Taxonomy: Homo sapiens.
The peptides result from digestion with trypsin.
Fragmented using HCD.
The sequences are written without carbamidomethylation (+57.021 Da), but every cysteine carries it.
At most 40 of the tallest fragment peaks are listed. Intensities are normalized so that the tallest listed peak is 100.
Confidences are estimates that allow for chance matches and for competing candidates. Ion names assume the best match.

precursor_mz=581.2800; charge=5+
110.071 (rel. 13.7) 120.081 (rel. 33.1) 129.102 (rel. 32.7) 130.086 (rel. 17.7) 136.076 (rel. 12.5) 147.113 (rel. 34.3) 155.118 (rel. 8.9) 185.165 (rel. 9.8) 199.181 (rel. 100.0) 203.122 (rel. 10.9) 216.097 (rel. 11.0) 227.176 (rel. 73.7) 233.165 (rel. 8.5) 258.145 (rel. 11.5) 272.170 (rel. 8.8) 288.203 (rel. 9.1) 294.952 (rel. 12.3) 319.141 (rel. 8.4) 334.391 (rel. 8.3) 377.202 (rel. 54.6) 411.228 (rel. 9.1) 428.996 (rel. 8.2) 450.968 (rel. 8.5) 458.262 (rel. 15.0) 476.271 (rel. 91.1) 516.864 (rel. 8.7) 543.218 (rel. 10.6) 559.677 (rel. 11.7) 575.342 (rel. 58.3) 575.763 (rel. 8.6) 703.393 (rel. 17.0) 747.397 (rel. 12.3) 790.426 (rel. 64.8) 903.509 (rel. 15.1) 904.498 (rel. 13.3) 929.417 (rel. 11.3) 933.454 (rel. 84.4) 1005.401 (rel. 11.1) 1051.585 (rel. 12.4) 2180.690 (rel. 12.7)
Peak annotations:
H immonium	110.071
F immonium	120.081
y1-H2O	129.102
y1-NH3	130.086
y1	147.113
internal SQ	216.097
y2-H2O	258.145
y3	377.202
y4-H2O	458.262
y4	476.271
y5	575.342
y6	703.393
y7	790.426
y8	903.509
First choice: MPSHQGAEQ[+0.9840]QQQQHHVFISQVVTEK
How sure: doubtful
Lower-ranked matches: MPSHQGAEQQ[+0.9840]QQQHHVFISQVVTEK [doubtful]; MPSHQGAEQQQ[+0.9840]QQHHVFISQVVTEK [doubtful]; MPSHQ[+0.9840]GAEQQQQQHHVFISQVVTEK [doubtful]
These differ only in where the modification sits.